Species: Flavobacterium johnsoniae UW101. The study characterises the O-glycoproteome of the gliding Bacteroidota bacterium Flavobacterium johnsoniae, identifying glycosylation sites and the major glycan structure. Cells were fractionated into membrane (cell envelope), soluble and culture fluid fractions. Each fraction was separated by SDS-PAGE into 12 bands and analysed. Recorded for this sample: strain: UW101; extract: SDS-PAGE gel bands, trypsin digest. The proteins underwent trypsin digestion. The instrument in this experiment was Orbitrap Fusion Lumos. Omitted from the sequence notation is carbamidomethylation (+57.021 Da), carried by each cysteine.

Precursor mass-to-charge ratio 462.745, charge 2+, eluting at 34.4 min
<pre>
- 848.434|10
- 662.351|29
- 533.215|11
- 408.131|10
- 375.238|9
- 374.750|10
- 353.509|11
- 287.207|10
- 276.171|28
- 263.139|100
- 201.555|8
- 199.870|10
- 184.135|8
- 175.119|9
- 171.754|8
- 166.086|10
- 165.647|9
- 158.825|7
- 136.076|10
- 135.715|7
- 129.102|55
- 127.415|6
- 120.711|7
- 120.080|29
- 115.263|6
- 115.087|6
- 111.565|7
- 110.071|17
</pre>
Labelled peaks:
- 263.139: y2+
- 662.351: b6+
- 120.080: imm F
- 276.171: b2+
- 166.086: y1+
- 375.238: b3+
Rank 1: FKVTADPF [near certain, 98%]
Mods: none | Chemical formula: C45H65N9O12 | Calculated monoisotopic mass: 923.4753 Da | Protein match: Lipoprotein (Fjoh_2376, A5FHB3) | Taxon: Flavobacterium johnsoniae | Measured neutral mass: 923.475 Da | Order taken from the database: F1-K2, T4-D6